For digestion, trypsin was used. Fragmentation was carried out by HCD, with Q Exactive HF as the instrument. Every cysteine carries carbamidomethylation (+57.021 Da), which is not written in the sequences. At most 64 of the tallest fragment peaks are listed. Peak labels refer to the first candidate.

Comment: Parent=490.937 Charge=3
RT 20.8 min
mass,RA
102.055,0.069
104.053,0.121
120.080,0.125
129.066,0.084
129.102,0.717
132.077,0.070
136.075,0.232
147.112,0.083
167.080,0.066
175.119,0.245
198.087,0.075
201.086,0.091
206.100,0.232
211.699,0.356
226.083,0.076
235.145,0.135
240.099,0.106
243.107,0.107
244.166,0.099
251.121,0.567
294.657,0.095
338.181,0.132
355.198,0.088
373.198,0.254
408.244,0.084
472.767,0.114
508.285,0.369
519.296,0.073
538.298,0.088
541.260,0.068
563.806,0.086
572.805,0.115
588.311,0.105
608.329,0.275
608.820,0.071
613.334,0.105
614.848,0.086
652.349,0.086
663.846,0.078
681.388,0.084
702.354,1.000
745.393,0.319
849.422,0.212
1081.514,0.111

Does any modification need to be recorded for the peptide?
Yes. Mods: oxidation on M10.

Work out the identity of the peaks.
129.102 [y1-H2O] | 745.393 [y6] | 373.198 [y6++] | 338.181 [b3-H2O] | 104.053 [imm(M)] | 243.107 [b2] | 613.334 [b5] | 244.166 [y2] | 355.198 [b6-NH3++] | 614.848 [y10++] | 681.388 [y6-CH4SO] | 147.112 [y1] | 226.083 [b2-NH3] | 519.296 [y4] | 102.055 [imm(E)]

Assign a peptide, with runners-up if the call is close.
NQLKELPEKM(ox)PK, 99%

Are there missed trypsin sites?
The peptide has 2, after K4 and K9.